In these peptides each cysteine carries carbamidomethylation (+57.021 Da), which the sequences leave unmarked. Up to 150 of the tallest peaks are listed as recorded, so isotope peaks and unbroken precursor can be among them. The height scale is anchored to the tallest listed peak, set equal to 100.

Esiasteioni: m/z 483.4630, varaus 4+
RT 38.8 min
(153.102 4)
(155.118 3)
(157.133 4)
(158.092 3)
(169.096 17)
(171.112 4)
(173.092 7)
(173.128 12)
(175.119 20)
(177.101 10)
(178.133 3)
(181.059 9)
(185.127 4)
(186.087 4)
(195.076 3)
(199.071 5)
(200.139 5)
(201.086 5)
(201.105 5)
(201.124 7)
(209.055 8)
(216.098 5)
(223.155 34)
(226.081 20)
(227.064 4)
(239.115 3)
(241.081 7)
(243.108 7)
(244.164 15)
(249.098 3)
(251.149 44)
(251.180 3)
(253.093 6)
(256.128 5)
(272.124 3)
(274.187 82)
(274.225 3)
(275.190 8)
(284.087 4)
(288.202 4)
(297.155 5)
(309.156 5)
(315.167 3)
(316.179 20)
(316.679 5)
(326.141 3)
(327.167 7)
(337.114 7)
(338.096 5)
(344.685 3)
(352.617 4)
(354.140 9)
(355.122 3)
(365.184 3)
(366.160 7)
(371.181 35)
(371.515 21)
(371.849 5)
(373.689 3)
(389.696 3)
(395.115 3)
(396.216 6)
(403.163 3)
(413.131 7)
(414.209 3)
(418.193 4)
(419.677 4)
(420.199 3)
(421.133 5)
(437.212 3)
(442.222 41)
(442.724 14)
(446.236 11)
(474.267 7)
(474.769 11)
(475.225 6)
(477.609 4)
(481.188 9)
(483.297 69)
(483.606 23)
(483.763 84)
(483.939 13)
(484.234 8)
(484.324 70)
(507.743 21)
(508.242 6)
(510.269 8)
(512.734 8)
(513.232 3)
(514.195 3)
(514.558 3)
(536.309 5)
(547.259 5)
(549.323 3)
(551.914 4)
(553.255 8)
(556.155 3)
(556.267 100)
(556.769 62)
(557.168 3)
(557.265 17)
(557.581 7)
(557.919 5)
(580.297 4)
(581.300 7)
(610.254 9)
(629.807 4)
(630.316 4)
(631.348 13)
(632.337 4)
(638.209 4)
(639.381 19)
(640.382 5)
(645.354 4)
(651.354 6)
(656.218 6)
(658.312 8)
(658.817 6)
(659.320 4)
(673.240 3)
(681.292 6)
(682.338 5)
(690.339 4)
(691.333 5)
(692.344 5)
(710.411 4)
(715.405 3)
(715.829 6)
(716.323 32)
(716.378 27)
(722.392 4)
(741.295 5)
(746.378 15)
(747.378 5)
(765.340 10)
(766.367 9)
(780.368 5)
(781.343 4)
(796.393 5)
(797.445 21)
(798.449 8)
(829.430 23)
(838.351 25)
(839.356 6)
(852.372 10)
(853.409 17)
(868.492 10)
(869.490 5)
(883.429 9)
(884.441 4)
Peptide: ENQEDGFPMHDGKGDVR, probability 0.99
Monoisotopic mass: 1929.8275 Da
Error: -2.4 ppm
Intensity explained: 37%
Neutral mass: 1929.823 Da
Residues the ladder does not order: E1-E4, G12-K13, G14-D15
Peaks accounted for: y_10 2+ at 556.267, y_2 at 274.187, y_10 2+ M+1 at 556.769, y_8 2+ at 442.222, y_10 3+ at 371.181, y_10 3+ M+1 at 371.515, y_9 2+ at 507.743, y_1 at 175.119, y_6 2+ at 316.179, b_2-H2O at 226.081, y_7 at 746.378, y_8 2+ M+1 at 442.724, y_6 at 631.348, y_4 at 446.236, int. PMHD at 481.188, y_8 at 883.429, b_3-H2O at 354.140, y_2 M+1 at 275.190, y_12 2+ at 658.312, int. PMH at 366.160, y_9 2+ M+1 at 508.242, y_12 2+ M+1 at 658.817, b_6-NH3 at 656.218, y_13 2+ at 715.829, y_7 M+1 at 747.378, y_6 2+ M+1 at 316.679, y_10-H2O 2+ at 547.259, y_10 3+ M+2 at 371.849, a_2 at 216.098, b_2-NH3 at 227.064, y_11 2+ at 629.807, y_12 2+ M+2 at 659.320, int. GDV at 272.124, y_11 3+ at 420.199, y_7 2+ at 373.689, b_3-NH3 at 355.122, b_6 at 673.240, y_1-NH3 at 158.092

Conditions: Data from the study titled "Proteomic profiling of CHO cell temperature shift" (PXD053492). This one is from Cricetulus griseus. Sample conditions: strain: CHO-K1 (monoclonal antibody producing); material: cells; medium: SFM-II; treatment: temperature shift to 31 °C. The protein sample was treated with trypsin for digestion. For these measurements the instrument was Orbitrap Eclipse and fragmentation was done by HCD.